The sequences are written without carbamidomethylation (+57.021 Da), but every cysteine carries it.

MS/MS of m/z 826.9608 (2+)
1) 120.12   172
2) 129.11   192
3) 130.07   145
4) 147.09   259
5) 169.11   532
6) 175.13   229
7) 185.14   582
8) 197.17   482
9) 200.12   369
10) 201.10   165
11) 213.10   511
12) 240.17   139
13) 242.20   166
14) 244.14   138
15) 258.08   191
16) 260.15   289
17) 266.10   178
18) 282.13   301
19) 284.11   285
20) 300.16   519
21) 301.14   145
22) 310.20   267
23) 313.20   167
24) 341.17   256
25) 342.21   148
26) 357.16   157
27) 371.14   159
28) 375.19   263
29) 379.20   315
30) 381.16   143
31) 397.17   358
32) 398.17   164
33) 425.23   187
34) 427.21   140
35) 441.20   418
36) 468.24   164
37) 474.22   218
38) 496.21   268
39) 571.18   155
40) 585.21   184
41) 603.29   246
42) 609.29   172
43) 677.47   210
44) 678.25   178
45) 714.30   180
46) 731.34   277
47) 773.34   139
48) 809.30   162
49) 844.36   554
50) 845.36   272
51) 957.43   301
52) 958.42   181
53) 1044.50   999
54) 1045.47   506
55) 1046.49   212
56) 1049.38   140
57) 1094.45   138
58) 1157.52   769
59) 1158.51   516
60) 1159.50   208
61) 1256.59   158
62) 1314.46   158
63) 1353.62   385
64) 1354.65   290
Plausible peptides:
* DPSPVLSILQEVDLK (prob. 99%)
Modified residues: none | Chemical formula: C74H125N17O25 | Precursor error: +2.3 ppm | Intensity explained: 63% | Cleavages seen: 13 of 14 | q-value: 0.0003 | Source protein: protein-tyrosine-phosphatase (A0A913X3Y5) | Neutral mass: 1651.907 Da | Order not fixed by the main ion series: D1-P2
Peaks accounted for:
y1 +K	147.09
y2 +L	260.15
y3 +D	375.19
y4 +V	474.22
y5 +E	603.29
y6 +Q	731.34
y7 +L	844.36
y8 +I	957.43
y9 +S	1044.50
y10 +L	1157.52
y11 +V	1256.59
y12 +P	1353.62
y12++	677.47
b2 +DP	213.10
b3 +S	300.16
b4 +P	397.17
b5 +V	496.21
b6 +L	609.29
b8 +SI	809.30
y1-H2O	129.11
y2-H2O	242.20
y3-H2O	357.16
y5-H2O	585.21
y6-NH3	714.30
b3-H2O	282.13
b4-H2O	379.20
a2	185.14
a5	468.24
y7 M+1	845.36
y8 M+1	958.42
y9 M+1	1045.47
y10 M+1	1158.51
y12 M+1	1354.65

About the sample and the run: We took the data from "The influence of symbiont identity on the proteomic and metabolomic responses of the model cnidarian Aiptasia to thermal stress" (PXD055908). Source species: Exaiptasia diaphana. Sample details: material: host tissue fraction (symbionts removed). Proteolytic enzyme: trypsin. The instrument in this experiment was Orbitrap Fusion Lumos; ions were fragmented by HCD. Fragment m/z values are accurate only to about 0.5.